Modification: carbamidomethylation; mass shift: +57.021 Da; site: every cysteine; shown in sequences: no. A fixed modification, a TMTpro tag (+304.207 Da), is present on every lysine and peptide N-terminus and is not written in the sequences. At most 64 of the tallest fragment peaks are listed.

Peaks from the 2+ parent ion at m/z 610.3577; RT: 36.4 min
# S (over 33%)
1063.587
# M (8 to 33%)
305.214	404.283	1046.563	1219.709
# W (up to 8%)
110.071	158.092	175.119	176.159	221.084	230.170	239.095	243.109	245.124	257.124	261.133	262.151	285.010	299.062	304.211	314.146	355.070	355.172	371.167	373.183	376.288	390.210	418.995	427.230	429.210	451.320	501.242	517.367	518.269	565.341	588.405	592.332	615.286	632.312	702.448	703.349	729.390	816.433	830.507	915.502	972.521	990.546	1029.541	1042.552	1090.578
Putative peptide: VIANQQSR [99%]
Theoretical neutral mass: 1218.7005 Da
Intensity explained: 36%
Cleavages seen: 7 of 7
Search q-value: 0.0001
Assignments: {"y1": 175.119, "y2": 262.151, "y3": 390.210, "y4": 518.269, "y5": 632.312, "y6": 703.349, "y7": 816.433, "b1": 404.283, "b2": 517.367, "b3": 588.405, "b4": 702.448, "b5": 830.507, "y1-17": 158.092, "y2-17": 245.124, "y3-17": 373.183, "y4-17": 501.242, "y5-17": 615.286, "a1": 376.288, "precursor": 1219.709, "internal-ANQ": 314.146, "internal-NQQ": 371.167, "internal-IANQ": 427.230, "cleaved tag": 305.214}

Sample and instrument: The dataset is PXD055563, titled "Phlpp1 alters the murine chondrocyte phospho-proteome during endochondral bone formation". Source species: Mus musculus. Sample conditions: material: chondrocytes; extract: total protein (unenriched); fraction: 04. Enzyme used for proteolysis: trypsin. Instrument | Orbitrap Fusion Lumos.